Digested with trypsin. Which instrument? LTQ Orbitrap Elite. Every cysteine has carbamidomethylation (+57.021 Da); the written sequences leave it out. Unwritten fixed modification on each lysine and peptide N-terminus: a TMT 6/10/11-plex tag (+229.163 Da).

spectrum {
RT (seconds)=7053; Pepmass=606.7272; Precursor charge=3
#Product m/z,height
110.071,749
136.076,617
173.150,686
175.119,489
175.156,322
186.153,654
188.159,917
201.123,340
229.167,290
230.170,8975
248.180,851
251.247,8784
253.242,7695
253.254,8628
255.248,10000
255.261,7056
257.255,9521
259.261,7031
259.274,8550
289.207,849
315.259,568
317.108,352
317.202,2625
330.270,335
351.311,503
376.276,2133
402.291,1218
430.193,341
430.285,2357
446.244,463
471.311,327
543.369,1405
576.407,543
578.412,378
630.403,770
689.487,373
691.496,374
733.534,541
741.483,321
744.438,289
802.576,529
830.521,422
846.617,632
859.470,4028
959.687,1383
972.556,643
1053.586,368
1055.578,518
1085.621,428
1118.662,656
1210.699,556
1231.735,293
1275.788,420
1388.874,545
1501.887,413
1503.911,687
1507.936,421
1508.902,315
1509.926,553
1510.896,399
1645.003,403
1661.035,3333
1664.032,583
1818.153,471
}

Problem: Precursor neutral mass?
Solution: A neutral mass of 1817.160 Da follows from (m/z − 1.00728) × 3.

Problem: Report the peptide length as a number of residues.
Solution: 10 residues in total.

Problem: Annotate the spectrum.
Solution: tag ion (230.170), b6 (859.470), b1 (317.202), b2 (430.285), y1 (376.276), b3 (543.369), y4 (959.687), a2 (402.291), a1 (289.207), b4 (630.403), b7 (972.556), y3 (846.617), y8 (1388.874), y2 (733.534), precursor (1818.153), b8 (1085.621), y7 (1275.788), b5 (744.438)

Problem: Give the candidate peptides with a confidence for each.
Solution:
1. SILSNDILKK	confident, 99%